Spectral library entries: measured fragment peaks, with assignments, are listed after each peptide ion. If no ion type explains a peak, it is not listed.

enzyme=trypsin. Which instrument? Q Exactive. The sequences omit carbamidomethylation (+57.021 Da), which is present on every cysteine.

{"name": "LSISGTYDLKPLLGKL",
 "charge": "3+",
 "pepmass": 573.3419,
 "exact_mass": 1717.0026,
 "mz_array": [132.102, 136.076, 173.128, 183.113, 201.123, 228.098, 242.186, 243.171, 246.108, 260.198, 270.145, 288.153, 296.196, 299.207, 317.218, 324.228, 339.240, 362.136, 380.146, 381.250, 430.303, 437.166, 452.322, 509.344, 543.388, 580.361, 640.439, 693.904, 702.915, 768.532, 881.615, 996.642, 1159.705, 1404.812],
 "intensity_array": [0.027, 0.465, 1.000, 0.101, 0.520, 0.072, 0.089, 0.029, 0.169, 0.129, 0.028, 0.046, 0.059, 0.090, 0.175, 0.184, 0.051, 0.035, 0.093, 0.082, 0.104, 0.057, 0.109, 0.304, 0.026, 0.026, 0.421, 0.029, 0.036, 0.129, 0.083, 0.085, 0.060, 0.028],
 "label": ["y1", "imm. Y", "a2", "b2-H2O", "b2", "int SGT-H2O", "y2-H2O", "y2-NH3", "int SGT", "y2", "int SIS-H2O", "int SIS", "b3-H2O", "y3-H2O", "y3", "int PLL", "int LKP", "int TYD-H2O", "int TYD", "int PLLG", "y4", "int GTYD", "int LKPL", "int PLLGK", "y5", "y10^2", "y6", "y13-H2O^2", "y13^2", "y7", "y8", "y9", "y10", "y13"]}
Assignment confidence: confident

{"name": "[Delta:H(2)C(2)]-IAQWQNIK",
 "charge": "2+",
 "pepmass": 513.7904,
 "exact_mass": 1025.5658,
 "mz_array": [129.102, 130.086, 140.107, 147.113, 159.092, 183.149, 200.139, 211.144, 228.134, 243.109, 260.197, 287.150, 311.207, 315.145, 322.176, 339.202, 356.192, 357.215, 374.240, 429.186, 443.201, 484.291, 485.272, 502.300, 542.276, 557.249, 671.352, 688.376, 799.413, 816.439],
 "intensity_array": [0.230, 0.177, 0.013, 0.267, 0.128, 1.000, 0.130, 0.516, 0.044, 0.150, 0.093, 0.076, 0.019, 0.218, 0.012, 0.261, 0.048, 0.090, 0.210, 0.155, 0.076, 0.083, 0.187, 0.119, 0.016, 0.043, 0.013, 0.177, 0.150, 0.076],
 "label": ["y1-H2O", "y1-NH3", "b1", "y1", "imm. W", "a2", "int NI-CO", "b2", "int NI", "int QN", "y2", "int QW-CO", "a3", "int QW", "b3-NH3", "b3", "int QNI", "y3-NH3", "y3", "int WQN", "int QWQ", "y4-H2O", "y4-NH3", "y4", "int WQNI", "int QWQN", "y5-NH3", "y5", "y6-NH3", "y6"]}
Assignment confidence: probable

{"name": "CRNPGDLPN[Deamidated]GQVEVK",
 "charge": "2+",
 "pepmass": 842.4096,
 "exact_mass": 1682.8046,
 "mz_array": [129.102, 130.086, 133.043, 147.113, 186.088, 200.140, 201.123, 213.087, 228.135, 228.170, 229.118, 246.181, 269.125, 270.108, 285.156, 300.112, 317.139, 328.186, 357.177, 357.214, 375.224, 398.167, 403.188, 407.188, 414.153, 414.200, 431.182, 455.714, 474.293, 497.235, 541.740, 585.257, 595.274, 605.768, 626.279, 655.302, 659.372, 682.276, 683.253, 700.283, 719.821, 774.399, 795.353, 796.344, 813.367, 833.901, 853.446, 871.452, 966.525, 984.535, 1025.447, 1054.477, 1082.469, 1182.535, 1210.525, 1253.637, 1281.601, 1309.599, 1410.640, 1421.611, 1438.643, 1509.713, 1537.710],
 "intensity_array": [0.194, 0.159, 0.017, 0.262, 0.029, 0.019, 0.041, 0.027, 0.011, 0.037, 0.062, 0.260, 0.020, 0.053, 0.028, 0.089, 0.099, 0.011, 0.018, 0.183, 0.084, 0.200, 0.053, 0.010, 0.047, 0.024, 0.177, 0.027, 0.071, 0.066, 0.026, 0.028, 0.021, 0.088, 0.140, 0.054, 0.184, 0.022, 0.033, 1.000, 0.017, 0.089, 0.019, 0.030, 0.596, 0.034, 0.034, 0.156, 0.017, 0.053, 0.350, 0.019, 0.140, 0.072, 0.157, 0.032, 0.088, 0.040, 0.074, 0.019, 0.154, 0.028, 0.025],
 "label": ["y1-H2O", "y1-NH3", "a1", "y1", "int GQ", "int QV-CO", "int DL-CO", "int PN[Deamidated]", "int QV", "y2-H2O", "int DL", "y2", "int NPG", "int PGD", "int GQV", "b2-NH3", "b2", "int VEV", "int QVE", "y3-H2O", "y3", "int PN[Deamidated]GQ", "a3", "b7^2", "b3-NH3", "int GQVE", "b3", "b8^2", "y4", "int PN[Deamidated]GQV", "b10^2", "b5", "int PGDLPN[Deamidated]", "b11^2", "int PN[Deamidated]GQVE", "b12^2", "y6", "b6-H2O", "b6-NH3", "b6", "b13^2", "y7", "b7-H2O", "b7-NH3", "b7", "parent-NH3^2", "y8-H2O", "y8", "y9-H2O", "y9", "b9", "a10", "b10", "a11", "b11", "y12", "a12", "b12", "a13", "b13-NH3", "b13", "a14", "b14"]}
Assignment confidence: confident